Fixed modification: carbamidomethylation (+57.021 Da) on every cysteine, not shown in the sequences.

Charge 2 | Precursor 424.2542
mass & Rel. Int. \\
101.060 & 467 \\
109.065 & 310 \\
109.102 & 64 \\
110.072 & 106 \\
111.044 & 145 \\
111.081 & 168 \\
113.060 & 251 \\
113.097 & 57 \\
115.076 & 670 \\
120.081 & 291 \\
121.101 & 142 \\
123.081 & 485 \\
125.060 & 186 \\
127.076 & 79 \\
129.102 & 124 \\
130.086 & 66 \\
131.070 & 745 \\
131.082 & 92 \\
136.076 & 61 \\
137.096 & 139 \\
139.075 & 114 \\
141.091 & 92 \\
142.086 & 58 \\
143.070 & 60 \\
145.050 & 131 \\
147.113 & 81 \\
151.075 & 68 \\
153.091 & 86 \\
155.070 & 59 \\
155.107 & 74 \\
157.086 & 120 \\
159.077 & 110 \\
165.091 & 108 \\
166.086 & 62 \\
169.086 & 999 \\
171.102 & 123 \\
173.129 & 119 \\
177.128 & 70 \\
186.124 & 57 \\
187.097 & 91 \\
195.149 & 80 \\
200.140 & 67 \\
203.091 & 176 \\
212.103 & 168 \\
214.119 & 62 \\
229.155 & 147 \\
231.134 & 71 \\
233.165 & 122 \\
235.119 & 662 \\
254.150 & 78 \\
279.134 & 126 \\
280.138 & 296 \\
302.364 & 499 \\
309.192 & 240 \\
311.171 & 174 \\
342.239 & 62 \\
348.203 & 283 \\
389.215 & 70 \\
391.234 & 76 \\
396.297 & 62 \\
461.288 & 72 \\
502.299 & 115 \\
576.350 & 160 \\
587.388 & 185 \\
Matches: {"ASIPHLPL": 0.45}
Peak assignments:
110.072  imm(H)
131.082  a2+
159.077  b2+
229.155  y2+
254.150  b3-H2O+
342.239  y3+
461.288  y4-H2O+
576.350  y5+

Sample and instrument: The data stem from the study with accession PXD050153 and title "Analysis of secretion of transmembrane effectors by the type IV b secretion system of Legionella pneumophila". Source organism: Legionella pneumophila. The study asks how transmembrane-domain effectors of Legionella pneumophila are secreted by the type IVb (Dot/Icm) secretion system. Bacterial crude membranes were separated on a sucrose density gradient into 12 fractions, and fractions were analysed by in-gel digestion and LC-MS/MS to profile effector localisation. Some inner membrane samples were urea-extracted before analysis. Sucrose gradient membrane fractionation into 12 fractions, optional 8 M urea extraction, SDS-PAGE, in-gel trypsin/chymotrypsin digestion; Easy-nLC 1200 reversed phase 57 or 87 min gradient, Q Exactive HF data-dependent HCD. Proteins were digested with trypsin. Fragmentation: HCD.